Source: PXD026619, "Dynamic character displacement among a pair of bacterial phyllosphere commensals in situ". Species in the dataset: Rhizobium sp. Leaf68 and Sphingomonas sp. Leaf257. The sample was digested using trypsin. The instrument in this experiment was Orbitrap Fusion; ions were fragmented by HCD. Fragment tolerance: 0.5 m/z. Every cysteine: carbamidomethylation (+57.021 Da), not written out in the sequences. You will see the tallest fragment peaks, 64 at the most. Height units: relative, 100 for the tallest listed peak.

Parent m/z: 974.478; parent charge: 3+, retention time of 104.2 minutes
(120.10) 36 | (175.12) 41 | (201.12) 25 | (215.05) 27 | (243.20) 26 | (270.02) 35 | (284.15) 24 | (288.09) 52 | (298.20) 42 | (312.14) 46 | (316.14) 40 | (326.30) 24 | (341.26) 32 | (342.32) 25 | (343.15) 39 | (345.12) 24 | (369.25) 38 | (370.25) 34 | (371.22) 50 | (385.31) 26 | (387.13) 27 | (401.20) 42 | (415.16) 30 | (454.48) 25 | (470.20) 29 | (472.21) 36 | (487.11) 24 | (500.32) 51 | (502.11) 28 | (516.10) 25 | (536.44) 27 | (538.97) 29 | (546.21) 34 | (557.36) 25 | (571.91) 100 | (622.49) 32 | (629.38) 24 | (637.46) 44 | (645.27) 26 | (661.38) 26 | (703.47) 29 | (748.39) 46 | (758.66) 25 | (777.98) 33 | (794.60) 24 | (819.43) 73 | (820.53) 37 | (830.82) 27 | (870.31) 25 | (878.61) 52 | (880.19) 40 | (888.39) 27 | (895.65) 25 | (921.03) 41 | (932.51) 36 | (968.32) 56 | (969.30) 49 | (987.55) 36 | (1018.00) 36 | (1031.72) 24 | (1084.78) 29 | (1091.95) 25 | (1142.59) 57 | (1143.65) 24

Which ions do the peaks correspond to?
m/z 175.12: y1
m/z 312.14: y2
m/z 546.21: y4
m/z 661.38: y5
m/z 748.39: y6
m/z 819.43: y7
m/z 932.51: y8
m/z 1142.59: y10
m/z 571.91: y10²⁺
m/z 637.46: y11²⁺
m/z 794.60: y15²⁺
m/z 968.32: y18²⁺
m/z 1018.00: y19²⁺
m/z 215.05: b2
m/z 316.14: b3
m/z 387.13: b4
m/z 500.32: b5
m/z 629.38: b6
m/z 888.39: b8
m/z 987.55: b9
m/z 703.47: b13²⁺
m/z 298.20: b3-H2O
m/z 288.09: a3
m/z 120.10: F immonium
m/z 820.53: y7 M+1
m/z 1143.65: y10 M+1

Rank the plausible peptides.
* VDTALEQMVFAEAGSVMPLLASDAYHR - confident, 99%

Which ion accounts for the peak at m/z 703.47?
m/z 703.47 is b13²⁺: the first 13 residues (VDTALEQMVFAEA), charge 2+.

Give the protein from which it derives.
Deoxyhypusine synthase-like protein (HKX05_01245, A0A147J7C0, Sphingomonas sanguinis), residues 308 to 334; it is shared, with other genes numbering 3.

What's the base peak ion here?
The ion observed at m/z 571.91 is y10²⁺. It represents the last 10 residues (PLLASDAYHR), charge 2+.

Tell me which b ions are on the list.
b2, b3, b4, b5, b6, b8, b9 and b13.